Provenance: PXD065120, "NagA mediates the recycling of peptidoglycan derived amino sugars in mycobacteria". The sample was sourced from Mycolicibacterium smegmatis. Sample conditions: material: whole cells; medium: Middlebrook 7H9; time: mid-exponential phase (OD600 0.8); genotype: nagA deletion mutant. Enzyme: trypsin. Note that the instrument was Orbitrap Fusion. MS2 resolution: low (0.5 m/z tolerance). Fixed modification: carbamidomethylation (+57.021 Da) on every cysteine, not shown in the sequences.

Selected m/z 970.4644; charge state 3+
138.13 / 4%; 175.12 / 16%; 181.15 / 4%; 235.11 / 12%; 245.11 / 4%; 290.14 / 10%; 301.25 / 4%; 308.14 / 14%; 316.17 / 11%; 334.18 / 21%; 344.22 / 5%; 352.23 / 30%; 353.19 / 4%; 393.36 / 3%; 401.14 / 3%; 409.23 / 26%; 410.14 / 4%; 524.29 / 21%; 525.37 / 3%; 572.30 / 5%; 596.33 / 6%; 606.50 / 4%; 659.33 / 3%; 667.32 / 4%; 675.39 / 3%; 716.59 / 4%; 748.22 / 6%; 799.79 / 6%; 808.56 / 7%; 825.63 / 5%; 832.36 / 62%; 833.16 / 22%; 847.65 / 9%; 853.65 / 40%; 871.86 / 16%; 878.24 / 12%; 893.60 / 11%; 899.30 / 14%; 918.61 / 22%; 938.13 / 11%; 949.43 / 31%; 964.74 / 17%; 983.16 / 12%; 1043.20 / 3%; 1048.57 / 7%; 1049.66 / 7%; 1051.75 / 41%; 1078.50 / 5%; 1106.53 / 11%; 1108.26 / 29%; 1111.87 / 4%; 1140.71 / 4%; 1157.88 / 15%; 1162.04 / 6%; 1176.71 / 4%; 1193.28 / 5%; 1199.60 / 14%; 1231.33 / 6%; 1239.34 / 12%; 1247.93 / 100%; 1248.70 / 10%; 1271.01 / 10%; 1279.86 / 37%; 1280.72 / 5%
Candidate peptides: {"LTHPM[Oxidation]VLHEGDTHYRPIAWDDAYR": "very strong"}
PTMs: oxidation on M5; Chemical formula: C130H189N37O38S; Precursor mass error: -0.0 ppm; Share of listed intensity explained: 51%; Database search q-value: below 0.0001; Order taken from the database: L1-T2, G10-D11, T12-R15, P16-D20, A22-Y23
Peak annotations:
y1+ 175.12
b3-H2O+ 334.18
b3+ 352.23
b3+ iso1 353.19
y3+ 409.23
y3+ iso1 410.14
y4+ 524.29
y4+ iso1 525.37
b5+ 596.33
b7+ 808.56
y13++ 832.36
y21+++ 853.65
y22+++ 899.30
y15++ 918.61
precursor-H2O+++ 964.74
y16++ 983.16
y17++ 1051.75
y9+ 1106.53
y18++ 1108.26
y19++ 1157.88
y20++ 1231.33
y21++ 1279.86